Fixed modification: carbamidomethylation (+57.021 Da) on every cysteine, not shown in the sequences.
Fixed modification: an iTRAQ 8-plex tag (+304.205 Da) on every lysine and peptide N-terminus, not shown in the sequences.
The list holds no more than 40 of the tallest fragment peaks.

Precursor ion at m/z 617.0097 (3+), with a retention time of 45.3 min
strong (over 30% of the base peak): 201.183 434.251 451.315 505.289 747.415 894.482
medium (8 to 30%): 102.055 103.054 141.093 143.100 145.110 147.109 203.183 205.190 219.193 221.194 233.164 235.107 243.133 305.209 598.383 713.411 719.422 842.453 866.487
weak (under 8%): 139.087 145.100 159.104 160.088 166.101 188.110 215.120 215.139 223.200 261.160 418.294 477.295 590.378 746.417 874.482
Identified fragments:
102.055	imm(E)
215.139	internal LE-CO
233.164	internal FL-CO
243.133	internal LE
261.160	internal FL
305.209	whole tag
434.251	b1
451.315	y1
477.295	a2
505.289	b2
590.378	a3
598.383	y2
713.411	y3
719.422	a4
747.415	b4
842.453	y4
866.487	a5
894.482	b5
Sequences that fit:
1. EALEFLQ(deam)DFK - probable, 95%
Modifications: deamidation on Q7
Elemental formula: C72[13C]14H133N17[15N]2O25
Calculated mass: 1848.0130 Da
Precursor error: -3.1 ppm
Bond coverage: 8 of 9
Organism: Microcystis aeruginosa

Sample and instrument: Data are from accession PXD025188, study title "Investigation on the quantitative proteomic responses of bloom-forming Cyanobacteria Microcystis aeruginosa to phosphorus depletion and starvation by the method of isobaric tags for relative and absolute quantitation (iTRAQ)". The material is from Microcystis aeruginosa. Experimental condition: strain: FACHB-905; material: cells; medium: BG-11 with varied phosphorus; time: 7 days; mixed conditions: phosphorus 5.4 mg/L (2 replicates), 0.054 mg/L (3 replicates), 0 mg/L (3 replicates); fraction: SCX fraction 6. Protease for the digest: trypsin. Instrument: Q Exactive HF, HCD.